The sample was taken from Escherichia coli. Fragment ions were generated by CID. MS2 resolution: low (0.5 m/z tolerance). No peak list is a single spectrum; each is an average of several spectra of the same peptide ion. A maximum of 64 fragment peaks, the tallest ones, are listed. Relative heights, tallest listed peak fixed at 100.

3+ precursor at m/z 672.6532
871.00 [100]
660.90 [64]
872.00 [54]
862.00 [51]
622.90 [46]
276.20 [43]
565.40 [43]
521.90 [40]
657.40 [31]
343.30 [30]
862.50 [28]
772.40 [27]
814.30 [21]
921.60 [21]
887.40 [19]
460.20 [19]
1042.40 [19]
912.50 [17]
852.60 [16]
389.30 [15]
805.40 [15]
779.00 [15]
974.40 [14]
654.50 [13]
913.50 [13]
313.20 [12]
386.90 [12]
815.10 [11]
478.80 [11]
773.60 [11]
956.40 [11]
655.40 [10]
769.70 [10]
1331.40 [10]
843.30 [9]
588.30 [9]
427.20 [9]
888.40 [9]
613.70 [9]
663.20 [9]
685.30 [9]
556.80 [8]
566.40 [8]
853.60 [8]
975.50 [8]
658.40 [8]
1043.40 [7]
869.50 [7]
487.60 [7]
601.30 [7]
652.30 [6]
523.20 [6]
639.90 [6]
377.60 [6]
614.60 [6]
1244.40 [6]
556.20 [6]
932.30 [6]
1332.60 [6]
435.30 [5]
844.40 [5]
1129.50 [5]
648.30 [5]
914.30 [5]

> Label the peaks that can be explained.
| m/z | ion |
|---|---|
| 276.20 | y2 +TR |
| 389.30 | y3 +I |
| 460.20 | y4 +A |
| 588.30 | y5 +Q |
| 685.30 | y6 +P |
| 343.30 | y6++ |
| 772.40 | y7 +S |
| 386.90 | y7++ |
| 887.40 | y8 +D |
| 974.40 | y9 +S |
| 487.60 | y9++ |
| 852.60 | y15++ |
| 313.20 | b3 +GVR |
| 523.20 | b5 +PL |
| 1042.40 | b9 |
| 521.90 | b9++ |
| 1129.50 | b10 +S |
| 565.40 | b10++ |
| 1244.40 | b11 +D |
| 622.90 | b11++ |
| 1331.40 | b12 +S |
| 779.00 | b14++ +PQ |
| 814.30 | b15++ +A |
| 871.00 | b16++ +I |
| 869.50 | y8-H2O |
| 956.40 | y9-H2O |
| 478.80 | y9-H2O++ |
| 843.30 | y15-H2O++ |
| 556.20 | b10-H2O++ |
| 613.70 | b11-H2O++ |
| 657.40 | b12-H2O++ |
| 769.70 | b14-H2O++ |
| 805.40 | b15-H2O++ |
| 862.00 | b16-H2O++ |
| 912.50 | b17-H2O++ |
| 921.60 | b17++ or y16-H2O++ |
| 773.60 | y7 M+1 |
| 888.40 | y8 M+1 |
| 975.50 | y9 M+1 |
| 1043.40 | b9 M+1 |
| 1332.60 | b12 M+1 |

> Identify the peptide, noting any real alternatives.
GVRPLC(cam)DDESDSPQAITR, 0.99

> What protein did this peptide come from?
Aerobic glycerol-3-phosphate dehydrogenase (glpD, P13035), residues 315 to 332.

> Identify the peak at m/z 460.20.
The signal at m/z 460.20 is annotated y4: the last 4 residues (AITR), charge 1+.

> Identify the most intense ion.
m/z 871.00 is due to b16++, that is, the first 16 residues (GVRPLCDDESDSPQAI), charge 2+.

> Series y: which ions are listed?
y2, y3, y4, y5, y6, y7, y8, y9 and y15.